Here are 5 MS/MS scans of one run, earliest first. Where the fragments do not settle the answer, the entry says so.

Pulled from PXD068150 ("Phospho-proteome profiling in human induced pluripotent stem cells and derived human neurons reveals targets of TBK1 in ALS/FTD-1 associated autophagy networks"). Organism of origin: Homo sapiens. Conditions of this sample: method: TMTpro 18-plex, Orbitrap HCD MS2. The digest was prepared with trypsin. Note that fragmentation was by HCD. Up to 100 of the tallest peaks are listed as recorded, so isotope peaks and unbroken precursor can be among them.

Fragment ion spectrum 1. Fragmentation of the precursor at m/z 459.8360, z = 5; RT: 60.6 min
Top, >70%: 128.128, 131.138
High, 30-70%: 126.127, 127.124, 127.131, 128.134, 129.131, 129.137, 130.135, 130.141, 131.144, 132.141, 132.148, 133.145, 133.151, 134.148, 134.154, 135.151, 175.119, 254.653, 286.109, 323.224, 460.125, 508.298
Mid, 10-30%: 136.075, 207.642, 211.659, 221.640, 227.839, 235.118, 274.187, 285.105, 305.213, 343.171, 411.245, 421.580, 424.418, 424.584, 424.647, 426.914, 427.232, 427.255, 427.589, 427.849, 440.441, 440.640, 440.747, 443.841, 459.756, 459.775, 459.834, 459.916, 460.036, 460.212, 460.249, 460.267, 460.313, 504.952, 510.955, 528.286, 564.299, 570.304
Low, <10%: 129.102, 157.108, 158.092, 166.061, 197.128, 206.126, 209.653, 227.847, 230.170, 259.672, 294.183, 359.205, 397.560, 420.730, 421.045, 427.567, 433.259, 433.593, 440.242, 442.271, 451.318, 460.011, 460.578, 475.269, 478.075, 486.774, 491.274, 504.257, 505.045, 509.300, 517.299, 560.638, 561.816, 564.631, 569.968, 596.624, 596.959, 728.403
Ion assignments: none made
Interpretation: no confident match

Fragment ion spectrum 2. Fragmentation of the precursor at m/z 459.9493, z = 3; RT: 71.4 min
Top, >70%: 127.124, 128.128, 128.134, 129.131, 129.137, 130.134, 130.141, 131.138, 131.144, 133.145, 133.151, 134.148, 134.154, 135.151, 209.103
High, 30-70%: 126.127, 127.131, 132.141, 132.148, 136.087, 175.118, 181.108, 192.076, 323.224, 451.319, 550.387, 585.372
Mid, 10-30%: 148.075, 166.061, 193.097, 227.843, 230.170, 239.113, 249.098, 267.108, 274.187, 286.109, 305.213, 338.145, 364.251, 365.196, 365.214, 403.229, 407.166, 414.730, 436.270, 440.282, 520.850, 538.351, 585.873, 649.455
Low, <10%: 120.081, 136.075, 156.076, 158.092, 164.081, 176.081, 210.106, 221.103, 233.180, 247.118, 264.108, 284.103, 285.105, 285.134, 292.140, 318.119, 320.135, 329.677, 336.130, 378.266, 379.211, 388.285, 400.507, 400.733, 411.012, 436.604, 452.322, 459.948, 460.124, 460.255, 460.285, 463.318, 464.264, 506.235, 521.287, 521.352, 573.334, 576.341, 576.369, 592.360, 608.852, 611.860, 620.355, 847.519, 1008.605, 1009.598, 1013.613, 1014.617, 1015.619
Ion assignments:
451.319	y1 +K[+304.2071]
550.387	y2 +V
649.455	y3 +V
365.196	b4++
414.730	b5++ +V
464.264	b6++ +V
847.519	y5-H2O
459.948	precursor+++
305.213	whole tag
126.127	reporter
127.124	reporter
127.131	reporter
128.128	reporter
128.134	reporter
129.131	reporter
129.137	reporter
130.134	reporter
130.141	reporter
131.138	reporter
131.144	reporter
132.141	reporter
132.148	reporter
133.145	reporter
133.151	reporter
134.148	reporter
134.154	reporter
135.151	reporter
452.322	y1 13C
460.285	precursor+++ 13C
Interpretation: [+304.2071]-AHESVVK[+304.2071]
Chance of being right: 0.30
Runners-up: other (confidence 0.70)

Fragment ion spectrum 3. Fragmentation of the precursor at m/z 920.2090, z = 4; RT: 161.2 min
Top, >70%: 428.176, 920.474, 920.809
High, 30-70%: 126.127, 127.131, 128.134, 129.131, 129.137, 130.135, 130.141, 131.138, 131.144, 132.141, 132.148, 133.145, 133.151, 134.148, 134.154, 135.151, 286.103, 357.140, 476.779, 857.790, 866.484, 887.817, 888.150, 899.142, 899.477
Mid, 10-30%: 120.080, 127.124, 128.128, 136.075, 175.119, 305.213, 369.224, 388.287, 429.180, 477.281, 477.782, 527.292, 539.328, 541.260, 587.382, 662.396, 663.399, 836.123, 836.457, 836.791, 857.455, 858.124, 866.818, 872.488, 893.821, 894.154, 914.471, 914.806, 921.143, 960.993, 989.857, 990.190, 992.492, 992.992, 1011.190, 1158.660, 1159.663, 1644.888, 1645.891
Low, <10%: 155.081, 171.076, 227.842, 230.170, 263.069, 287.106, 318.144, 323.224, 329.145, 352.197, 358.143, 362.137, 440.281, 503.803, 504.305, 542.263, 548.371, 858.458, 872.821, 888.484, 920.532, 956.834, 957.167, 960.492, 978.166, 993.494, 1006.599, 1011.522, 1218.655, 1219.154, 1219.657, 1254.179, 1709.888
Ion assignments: none made
Interpretation: none found

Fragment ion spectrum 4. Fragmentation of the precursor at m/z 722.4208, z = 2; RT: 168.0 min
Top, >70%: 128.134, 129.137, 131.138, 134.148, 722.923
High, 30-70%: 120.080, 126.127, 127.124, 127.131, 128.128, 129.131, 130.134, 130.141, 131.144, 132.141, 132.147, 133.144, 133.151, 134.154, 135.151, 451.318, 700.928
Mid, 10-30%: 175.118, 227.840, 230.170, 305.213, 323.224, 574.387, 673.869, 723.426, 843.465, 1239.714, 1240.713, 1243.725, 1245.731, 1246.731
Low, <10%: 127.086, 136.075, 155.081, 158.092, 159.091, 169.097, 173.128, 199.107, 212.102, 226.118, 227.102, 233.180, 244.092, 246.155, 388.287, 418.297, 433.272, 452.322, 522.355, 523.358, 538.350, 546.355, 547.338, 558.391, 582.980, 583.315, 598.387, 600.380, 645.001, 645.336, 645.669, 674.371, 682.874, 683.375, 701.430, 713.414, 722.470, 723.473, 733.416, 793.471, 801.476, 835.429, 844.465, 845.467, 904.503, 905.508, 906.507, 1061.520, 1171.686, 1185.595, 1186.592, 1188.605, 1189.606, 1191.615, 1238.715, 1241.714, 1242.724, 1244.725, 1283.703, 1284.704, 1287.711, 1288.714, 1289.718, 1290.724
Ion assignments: none made
Interpretation: unidentified

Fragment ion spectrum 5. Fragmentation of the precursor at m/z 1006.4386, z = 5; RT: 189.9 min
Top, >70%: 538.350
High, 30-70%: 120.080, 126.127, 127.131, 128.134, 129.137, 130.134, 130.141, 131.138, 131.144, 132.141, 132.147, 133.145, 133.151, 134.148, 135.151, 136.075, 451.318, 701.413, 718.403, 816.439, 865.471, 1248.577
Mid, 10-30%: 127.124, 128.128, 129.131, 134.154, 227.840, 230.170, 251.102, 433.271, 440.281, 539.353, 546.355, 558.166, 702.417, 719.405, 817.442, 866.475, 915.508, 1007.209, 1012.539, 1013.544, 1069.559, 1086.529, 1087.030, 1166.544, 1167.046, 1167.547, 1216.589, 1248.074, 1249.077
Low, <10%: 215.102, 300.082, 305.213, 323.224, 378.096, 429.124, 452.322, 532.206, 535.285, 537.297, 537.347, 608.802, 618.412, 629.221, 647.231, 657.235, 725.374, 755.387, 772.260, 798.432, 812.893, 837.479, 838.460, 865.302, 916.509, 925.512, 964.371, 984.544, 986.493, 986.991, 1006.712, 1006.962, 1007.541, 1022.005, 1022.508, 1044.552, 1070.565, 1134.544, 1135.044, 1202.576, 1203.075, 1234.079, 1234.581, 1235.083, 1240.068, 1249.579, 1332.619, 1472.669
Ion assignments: none made
Interpretation: no reliable match